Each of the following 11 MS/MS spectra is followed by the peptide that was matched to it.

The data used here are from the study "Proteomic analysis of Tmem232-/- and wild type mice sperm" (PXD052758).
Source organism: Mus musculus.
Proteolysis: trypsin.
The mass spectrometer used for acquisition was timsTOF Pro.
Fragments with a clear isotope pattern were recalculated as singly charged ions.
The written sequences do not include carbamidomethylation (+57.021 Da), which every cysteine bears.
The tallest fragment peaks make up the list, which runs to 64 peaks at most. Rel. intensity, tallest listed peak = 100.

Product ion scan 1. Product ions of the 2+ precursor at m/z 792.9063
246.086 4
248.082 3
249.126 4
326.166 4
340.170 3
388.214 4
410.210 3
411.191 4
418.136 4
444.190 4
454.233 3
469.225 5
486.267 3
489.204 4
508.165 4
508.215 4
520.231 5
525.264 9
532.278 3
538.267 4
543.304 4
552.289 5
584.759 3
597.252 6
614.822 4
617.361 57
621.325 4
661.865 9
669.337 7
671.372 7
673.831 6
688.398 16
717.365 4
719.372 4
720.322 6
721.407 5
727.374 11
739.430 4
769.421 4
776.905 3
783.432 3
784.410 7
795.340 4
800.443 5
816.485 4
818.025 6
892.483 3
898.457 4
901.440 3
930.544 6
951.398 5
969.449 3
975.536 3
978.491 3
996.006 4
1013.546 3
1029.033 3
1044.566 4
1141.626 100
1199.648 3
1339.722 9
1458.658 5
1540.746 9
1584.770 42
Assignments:
- b2, 246.086
- internal-PDL, 326.166
- b4, 444.190
- internal-PDLQA, 525.264
- y5, 617.361
- y6-NH3, 671.372
- y6, 688.398
- y13 2+, 727.374
- y9, 1044.566
- y10, 1141.626
- y12, 1339.722
Match: MNPTPDLQAPPYLK
Est. probability: 90%
Next best: none
Chemical formula: C72H113N17O21S | Monoisotopic mass: 1583.8018 Da | Protein: EF-hand domain-containing family member C2 (Efhc2, Q9D485)

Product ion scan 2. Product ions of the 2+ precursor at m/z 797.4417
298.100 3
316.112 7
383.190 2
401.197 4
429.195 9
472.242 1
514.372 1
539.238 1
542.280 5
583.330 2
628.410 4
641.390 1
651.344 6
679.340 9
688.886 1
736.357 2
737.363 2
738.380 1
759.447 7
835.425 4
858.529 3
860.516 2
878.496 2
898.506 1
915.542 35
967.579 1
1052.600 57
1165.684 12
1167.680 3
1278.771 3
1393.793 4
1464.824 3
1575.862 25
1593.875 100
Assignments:
- b3-H2O, 298.100
- b3, 316.112
- b4, 429.195
- y4, 514.372
- b5, 542.280
- y5, 628.410
- a6, 651.344
- b6, 679.340
- y12-NH3 2+, 688.886
- b7, 736.357
- y6, 759.447
- b8, 835.425
- y7, 858.529
- y8-NH3, 898.506
- y8, 915.542
- y9, 1052.600
- y10, 1165.684
- y11, 1278.771
- y12, 1393.793
- y13, 1464.824
- precursor, 1593.875
Match: EADIIHGVMNLLIR
Est. probability: 99%
Next best: none
Chemical formula: C70H120N20O20S | Monoisotopic mass: 1592.8708 Da | Protein: Tektin-1 (Tekt1, Q9DAJ2)

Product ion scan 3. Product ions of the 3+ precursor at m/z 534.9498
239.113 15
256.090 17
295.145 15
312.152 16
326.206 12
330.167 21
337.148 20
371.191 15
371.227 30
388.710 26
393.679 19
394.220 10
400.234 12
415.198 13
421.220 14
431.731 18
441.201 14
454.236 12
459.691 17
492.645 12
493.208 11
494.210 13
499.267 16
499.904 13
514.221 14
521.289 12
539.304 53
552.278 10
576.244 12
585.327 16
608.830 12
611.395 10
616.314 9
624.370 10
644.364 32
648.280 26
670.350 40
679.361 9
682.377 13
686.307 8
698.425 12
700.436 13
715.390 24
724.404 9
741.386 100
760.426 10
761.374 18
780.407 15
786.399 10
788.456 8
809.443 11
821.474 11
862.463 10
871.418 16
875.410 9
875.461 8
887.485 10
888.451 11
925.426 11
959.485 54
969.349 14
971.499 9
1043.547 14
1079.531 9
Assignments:
- internal-ESL, 330.167
- y6 2+, 371.191
- internal-SLVA, 371.227
- y3-NH3, 394.220
- b8 2+, 431.731
- y4, 539.304
- b6, 644.364
- y5, 670.350
- b7, 715.390
- y6, 741.386
- b8, 862.463
- y7-NH3, 871.418
- y7, 888.451
- y8, 959.485
Match: SKESLVAFAMQHVR
Est. probability: 90%
Next best: none
Chemical formula: C70H115N21O20S | Monoisotopic mass: 1601.8348 Da | Protein: DnaJ homolog subfamily C member 10 (Dnajc10, Q9DC23)

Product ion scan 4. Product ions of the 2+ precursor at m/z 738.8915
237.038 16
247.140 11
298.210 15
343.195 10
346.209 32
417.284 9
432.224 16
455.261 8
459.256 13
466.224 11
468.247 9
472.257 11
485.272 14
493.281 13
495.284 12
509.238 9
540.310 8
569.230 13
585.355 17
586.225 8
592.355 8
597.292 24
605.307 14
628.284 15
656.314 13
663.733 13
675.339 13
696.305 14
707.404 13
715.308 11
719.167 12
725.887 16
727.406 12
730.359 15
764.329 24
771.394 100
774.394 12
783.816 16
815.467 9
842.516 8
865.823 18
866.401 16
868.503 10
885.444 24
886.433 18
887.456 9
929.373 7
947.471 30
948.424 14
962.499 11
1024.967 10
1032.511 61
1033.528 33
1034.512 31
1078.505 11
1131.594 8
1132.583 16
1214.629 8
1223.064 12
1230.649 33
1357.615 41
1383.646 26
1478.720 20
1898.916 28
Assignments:
- b2, 247.140
- b3, 346.209
- y3, 432.224
- internal-PLEQ, 468.247
- internal-FNPL, 472.257
- b5, 592.355
- internal-PLEQE, 597.292
- y6, 771.394
- y7, 885.444
- y8, 1032.511
- y9, 1131.594
- y10, 1230.649
Match: FVVVFNPLEQER
Est. probability: 99%
Next best: none
Chemical formula: C69H105N17O19 | Monoisotopic mass: 1475.7773 Da

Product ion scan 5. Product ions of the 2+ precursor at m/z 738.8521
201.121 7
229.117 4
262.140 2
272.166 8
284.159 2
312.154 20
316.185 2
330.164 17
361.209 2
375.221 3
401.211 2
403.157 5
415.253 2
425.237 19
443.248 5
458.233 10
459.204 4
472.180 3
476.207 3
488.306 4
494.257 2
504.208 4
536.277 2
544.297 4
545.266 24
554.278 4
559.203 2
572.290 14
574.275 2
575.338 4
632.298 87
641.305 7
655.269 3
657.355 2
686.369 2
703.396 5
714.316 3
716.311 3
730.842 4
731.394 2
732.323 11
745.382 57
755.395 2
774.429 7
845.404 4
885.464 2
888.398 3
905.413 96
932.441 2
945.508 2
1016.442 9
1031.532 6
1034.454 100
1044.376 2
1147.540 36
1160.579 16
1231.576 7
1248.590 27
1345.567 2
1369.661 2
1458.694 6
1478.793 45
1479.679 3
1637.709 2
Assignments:
- a2, 201.121
- b2, 229.117
- b3-H2O, 312.154
- b3, 330.164
- y3, 401.211
- a4, 415.253
- b4-H2O, 425.237
- b4, 443.248
- y4, 458.233
- internal-TLEC, 504.208
- a5, 544.297
- y5, 545.266
- b5-H2O, 554.278
- b5, 572.290
- y10 2+, 574.275
- y6, 632.298
- b6-H2O, 714.316
- b6, 732.323
- y7, 745.382
- b7, 845.404
- y8-NH3, 888.398
- y8, 905.413
- b8, 932.441
- y9-H2O, 1016.442
- y9, 1034.454
- y10, 1147.540
- y11-NH3, 1231.576
- y11, 1248.590
Match: DITLECISSGEPR
Est. probability: 99%
Next best: none
Chemical formula: C60H101N17O24S | Monoisotopic mass: 1475.6926 Da | Protein: Basement membrane-specific heparan sulfate proteoglycan core protein (Hspg2, Q05793)

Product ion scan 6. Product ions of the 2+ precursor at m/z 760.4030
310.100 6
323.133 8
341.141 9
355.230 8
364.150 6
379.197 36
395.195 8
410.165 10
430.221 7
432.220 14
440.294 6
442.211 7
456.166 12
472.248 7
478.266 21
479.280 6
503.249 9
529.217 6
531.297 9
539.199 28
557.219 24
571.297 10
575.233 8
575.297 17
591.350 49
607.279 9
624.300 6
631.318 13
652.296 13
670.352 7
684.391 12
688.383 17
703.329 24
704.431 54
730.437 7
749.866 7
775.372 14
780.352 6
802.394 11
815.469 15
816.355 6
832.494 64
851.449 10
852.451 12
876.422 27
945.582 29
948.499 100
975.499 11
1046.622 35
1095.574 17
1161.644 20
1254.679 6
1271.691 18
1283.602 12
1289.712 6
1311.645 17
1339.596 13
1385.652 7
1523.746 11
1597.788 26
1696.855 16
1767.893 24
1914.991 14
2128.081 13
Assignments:
- b3-H2O, 341.141
- internal-LQL, 355.230
- y3, 379.197
- b4-H2O, 456.166
- y4, 478.266
- b5-H2O, 557.219
- b5, 575.233
- y5, 591.350
- y6, 704.431
- y7-NH3, 815.469
- b7, 816.355
- y7, 832.494
- y8, 945.582
- y9, 1046.622
- y10, 1161.644
- y11-H2O, 1271.691
- y11, 1289.712
Match: ETQDTLQLLVMTK
Est. probability: 99%
Next best: none
Chemical formula: C65H114N16O23S | Monoisotopic mass: 1518.7963 Da | Protein: Tektin-5 (Tekt5, G5E8A8)

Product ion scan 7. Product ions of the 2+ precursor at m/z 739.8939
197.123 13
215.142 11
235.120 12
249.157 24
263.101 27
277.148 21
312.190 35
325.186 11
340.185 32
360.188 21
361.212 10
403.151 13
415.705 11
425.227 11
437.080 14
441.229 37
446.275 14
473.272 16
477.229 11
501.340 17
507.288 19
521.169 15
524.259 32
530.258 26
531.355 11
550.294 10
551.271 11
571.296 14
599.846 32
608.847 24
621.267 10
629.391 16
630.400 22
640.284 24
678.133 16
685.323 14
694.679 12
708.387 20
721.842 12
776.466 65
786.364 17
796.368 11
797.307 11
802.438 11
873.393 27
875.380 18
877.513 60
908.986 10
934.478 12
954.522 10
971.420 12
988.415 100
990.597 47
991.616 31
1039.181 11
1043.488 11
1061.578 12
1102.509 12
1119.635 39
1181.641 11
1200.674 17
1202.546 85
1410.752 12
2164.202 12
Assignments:
- b2, 263.101
- internal-PEL, 340.185
- y4, 501.340
- y11-H2O 2+, 599.846
- y11 2+, 608.847
- y6, 629.391
- b6-H2O, 685.323
- y7, 776.466
- y8, 877.513
- y9, 990.597
- y10, 1119.635
Match: DFPELTFGAIQIK
Est. probability: 99%
Next best: none
Chemical formula: C70H107N15O20 | Monoisotopic mass: 1477.7817 Da | Protein: Protein disulfide-isomerase-like protein of the testis (Pdilt, Q9DAN1)

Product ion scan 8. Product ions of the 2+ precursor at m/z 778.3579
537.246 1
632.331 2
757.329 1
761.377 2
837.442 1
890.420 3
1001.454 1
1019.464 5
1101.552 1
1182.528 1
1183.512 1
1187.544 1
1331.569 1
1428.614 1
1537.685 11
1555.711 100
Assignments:
- b4, 537.246
- y5, 632.331
- y6, 761.377
- y7, 890.420
- y8-H2O, 1001.454
- y8, 1019.464
- y9, 1182.528
- precursor, 1555.711
Match: KNMYEEEINETR
Est. probability: 90%
Next best: none
Chemical formula: C64H102N18O25S | Monoisotopic mass: 1554.6984 Da | Protein: Lamin-B1 (Lmnb1, P14733)

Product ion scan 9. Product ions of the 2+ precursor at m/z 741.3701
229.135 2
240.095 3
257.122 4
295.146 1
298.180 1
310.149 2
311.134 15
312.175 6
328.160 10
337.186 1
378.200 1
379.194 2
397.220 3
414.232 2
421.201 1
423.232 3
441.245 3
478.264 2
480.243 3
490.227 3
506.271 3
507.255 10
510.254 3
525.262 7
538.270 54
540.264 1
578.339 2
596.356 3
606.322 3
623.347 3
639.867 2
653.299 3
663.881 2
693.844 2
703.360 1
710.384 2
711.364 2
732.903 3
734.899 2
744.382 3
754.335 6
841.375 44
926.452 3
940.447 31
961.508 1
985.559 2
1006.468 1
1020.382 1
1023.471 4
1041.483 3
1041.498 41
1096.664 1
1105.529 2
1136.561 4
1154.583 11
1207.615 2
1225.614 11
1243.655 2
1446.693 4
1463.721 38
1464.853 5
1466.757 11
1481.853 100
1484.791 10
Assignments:
- b2-NH3, 240.095
- b2, 257.122
- y2-NH3, 295.146
- b3-H2O, 310.149
- b3-NH3, 311.134
- y2, 312.175
- b3, 328.160
- internal-QALT, 414.232
- y7 2+, 421.201
- b4-H2O, 423.232
- b4, 441.245
- b5-NH3, 525.262
- y4, 538.270
- b6-H2O, 623.347
- y5, 653.299
- b7-H2O, 710.384
- b7-NH3, 711.364
- y6, 754.335
- y7, 841.375
- b9-H2O, 926.452
- y8, 940.447
- y9-H2O, 1023.471
- y9, 1041.498
- y10-H2O, 1136.561
- y10, 1154.583
- y11-H2O, 1207.615
- y11, 1225.614
Match: QQALTVSTDPEHR
Est. probability: 99%
Next best: none
Chemical formula: C61H100N20O23 | Monoisotopic mass: 1480.7270 Da | Protein: Coatomer subunit beta' (Copb2, O55029)

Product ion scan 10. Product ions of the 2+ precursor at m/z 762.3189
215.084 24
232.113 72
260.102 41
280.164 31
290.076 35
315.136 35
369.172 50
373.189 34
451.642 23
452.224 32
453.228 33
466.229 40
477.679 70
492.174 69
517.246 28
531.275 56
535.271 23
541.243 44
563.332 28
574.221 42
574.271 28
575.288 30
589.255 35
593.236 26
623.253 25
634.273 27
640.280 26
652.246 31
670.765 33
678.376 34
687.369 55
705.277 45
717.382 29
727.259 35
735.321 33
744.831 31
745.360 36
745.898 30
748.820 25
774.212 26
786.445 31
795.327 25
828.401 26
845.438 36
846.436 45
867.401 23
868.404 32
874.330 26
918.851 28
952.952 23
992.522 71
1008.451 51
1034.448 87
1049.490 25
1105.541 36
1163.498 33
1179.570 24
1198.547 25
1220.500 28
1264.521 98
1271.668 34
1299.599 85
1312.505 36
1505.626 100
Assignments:
- a2, 232.113
- b2, 260.102
- y5 2+, 373.189
- y5, 745.360
- y7, 1034.448
- y8, 1163.498
- y9, 1264.521
Match: CVTEECFFFER
Est. probability: 90%
Next best: none
Chemical formula: C67H94N16O21S2 | Monoisotopic mass: 1522.6221 Da | Protein: Fibroblast growth factor 2 (Fgf2, P15655)

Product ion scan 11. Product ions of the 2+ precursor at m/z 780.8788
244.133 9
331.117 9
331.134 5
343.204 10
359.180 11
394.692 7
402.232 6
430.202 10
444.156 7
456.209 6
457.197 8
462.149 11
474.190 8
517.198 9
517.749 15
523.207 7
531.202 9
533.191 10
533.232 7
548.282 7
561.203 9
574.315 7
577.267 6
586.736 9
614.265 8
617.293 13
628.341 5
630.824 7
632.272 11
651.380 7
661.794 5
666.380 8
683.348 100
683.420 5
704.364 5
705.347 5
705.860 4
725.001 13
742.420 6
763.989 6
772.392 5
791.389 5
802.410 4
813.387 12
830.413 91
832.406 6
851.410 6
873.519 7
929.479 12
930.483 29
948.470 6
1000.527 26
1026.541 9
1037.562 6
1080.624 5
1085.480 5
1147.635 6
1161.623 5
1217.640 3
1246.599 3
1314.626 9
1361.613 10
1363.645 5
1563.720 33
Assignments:
- b5, 430.202
- b7-H2O, 614.265
- b7, 632.272
- y6, 683.348
- y7-NH3, 813.387
- y7, 830.413
- y8, 929.479
- y9, 1000.527
- y11, 1246.599
Match: VTGGDMAVFPEGQPR
Est. probability: 90%
Next best: none
Chemical formula: C67H105N19O22S | Monoisotopic mass: 1559.7402 Da | Protein: Papilin (Papln, Q9EPX2)